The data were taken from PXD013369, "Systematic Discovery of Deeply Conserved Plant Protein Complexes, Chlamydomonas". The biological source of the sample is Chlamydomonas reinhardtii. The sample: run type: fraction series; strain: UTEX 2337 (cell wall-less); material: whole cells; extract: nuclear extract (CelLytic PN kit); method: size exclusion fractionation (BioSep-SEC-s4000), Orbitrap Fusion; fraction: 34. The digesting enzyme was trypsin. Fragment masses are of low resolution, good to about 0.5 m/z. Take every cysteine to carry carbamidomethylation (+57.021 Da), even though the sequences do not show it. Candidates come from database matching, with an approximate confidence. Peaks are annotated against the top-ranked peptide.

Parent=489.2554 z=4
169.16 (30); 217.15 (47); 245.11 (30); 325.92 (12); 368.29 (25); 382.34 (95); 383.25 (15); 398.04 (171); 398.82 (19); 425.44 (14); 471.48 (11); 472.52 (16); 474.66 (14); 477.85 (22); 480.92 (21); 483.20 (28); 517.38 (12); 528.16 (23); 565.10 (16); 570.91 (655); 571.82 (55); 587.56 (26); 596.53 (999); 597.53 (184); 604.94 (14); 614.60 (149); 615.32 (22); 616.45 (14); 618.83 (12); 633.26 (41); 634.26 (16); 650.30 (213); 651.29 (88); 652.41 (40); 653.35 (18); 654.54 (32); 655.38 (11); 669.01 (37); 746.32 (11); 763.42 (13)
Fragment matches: {"596.53": "y10^2", "398.04": "y10^3", "528.16": "y13^3", "570.91": "y15^3", "614.60": "y16^3", "245.11": "b2", "650.30": "b6", "382.34": "b7^2", "633.26": "b6-NH3", "217.15": "a2", "634.26": "b6-NH3 13C", "651.29": "b6 13C"}
Rank 1: IMGANYIPGEKKDLYNK
Probability correct: 99%
Mods: none
Elemental formula: C88H140N22O26S
Theoretical neutral mass: 1953.0030 Da
Precursor mass error: -5.4 ppm
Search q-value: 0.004
Protein: Elongation factor Tu, chloroplastic (CHLRE_12g516200v5, A8JHX9)
Position in protein: 413-429
Organism: Chlamydomonas reinhardtii
Precursor neutral mass: 1952.992 Da
Order not shown by the fragments: G3-A4, N5-Y6, P8-K17